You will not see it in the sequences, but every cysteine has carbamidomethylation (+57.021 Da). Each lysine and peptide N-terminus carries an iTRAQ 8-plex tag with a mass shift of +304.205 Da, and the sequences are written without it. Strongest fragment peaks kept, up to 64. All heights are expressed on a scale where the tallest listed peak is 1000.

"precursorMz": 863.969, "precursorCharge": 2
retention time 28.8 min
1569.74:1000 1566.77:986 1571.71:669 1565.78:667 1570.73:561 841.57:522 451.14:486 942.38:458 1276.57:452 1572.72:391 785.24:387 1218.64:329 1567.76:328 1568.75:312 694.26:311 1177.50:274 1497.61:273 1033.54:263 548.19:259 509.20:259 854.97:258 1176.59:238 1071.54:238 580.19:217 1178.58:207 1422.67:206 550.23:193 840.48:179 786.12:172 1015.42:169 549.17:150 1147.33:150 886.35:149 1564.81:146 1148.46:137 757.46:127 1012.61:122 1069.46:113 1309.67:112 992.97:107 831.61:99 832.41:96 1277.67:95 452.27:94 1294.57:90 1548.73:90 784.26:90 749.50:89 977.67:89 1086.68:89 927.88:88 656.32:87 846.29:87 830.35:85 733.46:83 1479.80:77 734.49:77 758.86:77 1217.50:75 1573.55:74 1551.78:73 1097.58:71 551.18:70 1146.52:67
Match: GFFETFNEK - 0.99
PTMs: only the fixed ones | Molecular formula: C67[13C]14H119N17[15N]2O22 | Theoretical neutral mass: 1725.9187 Da | Bonds covered: 7 of 8 | Source protein: MYG1 protein YER156C (YER156C, P40093) | Location: 80-88 | Protein's organism: Saccharomyces cerevisiae | Neutral mass: 1725.923 Da | Residues whose order the peaks leave open: G1-F2
What each peak is: 451.14 (y1), 580.19 (y2), 694.26 (y3), 841.57 (y4), 942.38 (y5), 1071.54 (y6), 1218.64 (y7), 509.20 (b2), 656.32 (b3), 785.24 (b4), 886.35 (b5), 1033.54 (b6), 1147.33 (b7), 1276.57 (b8), 1015.42 (b6-H2O), 854.97 (precursor-H2O 2+), 452.27 (y1 isotope), 786.12 (b4 isotope), 1148.46 (b7 isotope), 1277.67 (b8 isotope)

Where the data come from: Sample species: Saccharomyces cerevisiae. Peptides were generated by digestion with trypsin. Fragmentation used: CID. The fragment scans are low resolution (about ±0.5 m/z).